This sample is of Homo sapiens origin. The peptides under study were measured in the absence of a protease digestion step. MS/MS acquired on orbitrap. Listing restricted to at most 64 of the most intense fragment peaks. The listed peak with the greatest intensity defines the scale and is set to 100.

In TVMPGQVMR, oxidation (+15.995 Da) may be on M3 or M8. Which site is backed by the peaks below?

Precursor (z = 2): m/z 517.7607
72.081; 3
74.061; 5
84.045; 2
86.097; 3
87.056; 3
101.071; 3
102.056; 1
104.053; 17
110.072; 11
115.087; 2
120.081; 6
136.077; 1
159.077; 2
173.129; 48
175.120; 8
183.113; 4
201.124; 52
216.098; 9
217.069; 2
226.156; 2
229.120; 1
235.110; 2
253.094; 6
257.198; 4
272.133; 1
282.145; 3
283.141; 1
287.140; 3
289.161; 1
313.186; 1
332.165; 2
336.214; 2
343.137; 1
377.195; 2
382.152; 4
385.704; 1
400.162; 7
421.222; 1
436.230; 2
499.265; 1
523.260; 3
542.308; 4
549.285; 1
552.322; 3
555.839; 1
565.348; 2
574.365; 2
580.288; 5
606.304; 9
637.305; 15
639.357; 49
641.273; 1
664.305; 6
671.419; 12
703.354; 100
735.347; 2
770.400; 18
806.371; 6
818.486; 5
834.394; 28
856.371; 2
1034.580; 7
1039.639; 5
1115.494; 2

It sits on M8: TVMPGQVM(ox)R. The evidence from b3 at 332.165, y5 at 606.304 and y6 at 703.354 fits M8 and not M3.

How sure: 99%
Peak assignments: y1 = 175.120, y3 = 421.222, y4 = 549.285, y5 = 606.304, y6 = 703.354, y7 = 834.394, b2 = 201.124, b3 = 332.165, y5-CH4SO = 542.308, y6-CH4SO = 639.357, y7-CH4SO = 770.400, b2-H2O = 183.113, a1 = 74.061, a2 = 173.129, int. PGQ = 283.141, imm. V = 72.081, imm. Q-NH3 = 84.045, imm. Q = 101.071, imm. M = 104.053